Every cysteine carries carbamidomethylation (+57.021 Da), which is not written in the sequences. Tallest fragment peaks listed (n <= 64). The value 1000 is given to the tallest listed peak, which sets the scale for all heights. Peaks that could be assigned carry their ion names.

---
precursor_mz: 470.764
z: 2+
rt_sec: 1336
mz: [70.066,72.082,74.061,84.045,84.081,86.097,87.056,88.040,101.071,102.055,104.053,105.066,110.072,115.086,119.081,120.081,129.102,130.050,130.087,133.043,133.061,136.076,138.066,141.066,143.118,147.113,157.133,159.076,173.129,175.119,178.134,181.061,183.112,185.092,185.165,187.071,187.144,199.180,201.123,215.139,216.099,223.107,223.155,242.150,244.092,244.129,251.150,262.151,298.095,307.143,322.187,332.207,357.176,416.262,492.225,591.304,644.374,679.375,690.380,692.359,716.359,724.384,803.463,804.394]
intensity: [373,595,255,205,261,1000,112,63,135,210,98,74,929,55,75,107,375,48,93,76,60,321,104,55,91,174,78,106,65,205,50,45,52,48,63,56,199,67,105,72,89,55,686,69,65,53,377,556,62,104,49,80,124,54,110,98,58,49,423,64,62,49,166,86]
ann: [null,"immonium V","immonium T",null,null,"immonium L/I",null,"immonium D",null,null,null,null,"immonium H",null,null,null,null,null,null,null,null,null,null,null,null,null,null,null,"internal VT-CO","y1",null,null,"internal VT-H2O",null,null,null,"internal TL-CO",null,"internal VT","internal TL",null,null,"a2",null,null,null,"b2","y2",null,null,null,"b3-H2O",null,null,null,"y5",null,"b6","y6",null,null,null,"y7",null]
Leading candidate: HIVTLDSR
Confidence: 99%
From protein: Ankyrin repeat protein 1 (GL50803_00112557, A8B861) | Measured neutral mass: 939.513 Da

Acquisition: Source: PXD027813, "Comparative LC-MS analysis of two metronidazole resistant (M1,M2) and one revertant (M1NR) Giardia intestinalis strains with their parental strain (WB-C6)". The specimen is from Giardia lamblia ATCC 50803. The sample: material: trophozoite cells; medium: TYI-S-33; strain: WB-C6; genotype: parental, metronidazole sensitive. The protease here was trypsin. Note that the data were acquired on Q Exactive Plus with HCD fragmentation.